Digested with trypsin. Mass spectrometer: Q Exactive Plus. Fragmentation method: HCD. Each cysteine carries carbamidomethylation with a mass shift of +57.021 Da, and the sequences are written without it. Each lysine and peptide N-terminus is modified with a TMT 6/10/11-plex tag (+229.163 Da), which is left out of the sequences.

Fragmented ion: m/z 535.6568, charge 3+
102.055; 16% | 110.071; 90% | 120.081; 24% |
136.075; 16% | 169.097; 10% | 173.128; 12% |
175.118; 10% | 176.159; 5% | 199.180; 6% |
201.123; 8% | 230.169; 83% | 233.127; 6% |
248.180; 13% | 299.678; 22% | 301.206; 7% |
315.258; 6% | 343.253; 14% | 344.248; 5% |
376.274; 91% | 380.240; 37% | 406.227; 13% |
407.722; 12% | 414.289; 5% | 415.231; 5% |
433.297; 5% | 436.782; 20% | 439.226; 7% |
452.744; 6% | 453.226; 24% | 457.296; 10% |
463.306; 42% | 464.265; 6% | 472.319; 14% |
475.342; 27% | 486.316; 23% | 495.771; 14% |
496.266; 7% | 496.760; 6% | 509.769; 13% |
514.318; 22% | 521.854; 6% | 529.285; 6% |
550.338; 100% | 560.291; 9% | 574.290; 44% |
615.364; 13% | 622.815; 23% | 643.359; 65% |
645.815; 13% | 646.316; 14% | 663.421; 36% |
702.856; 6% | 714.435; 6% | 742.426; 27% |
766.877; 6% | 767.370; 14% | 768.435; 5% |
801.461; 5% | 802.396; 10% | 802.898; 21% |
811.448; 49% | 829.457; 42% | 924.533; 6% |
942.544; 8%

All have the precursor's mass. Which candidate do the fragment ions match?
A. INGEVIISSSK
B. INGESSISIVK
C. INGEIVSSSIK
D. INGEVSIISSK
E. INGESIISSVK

It's D: INGEVSIISSK.

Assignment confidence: 99%
Assignments: 102.055 immonium E, 173.128 internal SI-CO, 201.123 internal SI, 230.169 tag ion, 315.258 a1, 343.253 b1, 376.274 y1, 380.240 y5-NH3++, 457.296 b2, 463.306 y2, 514.318 b3, 550.338 y3, 615.364 a4, 643.359 b4, 663.421 y4, 714.435 a5, 742.426 b5, 801.461 a6, 811.448 b6-H2O, 829.457 b6, 924.533 b7-H2O, 942.544 b7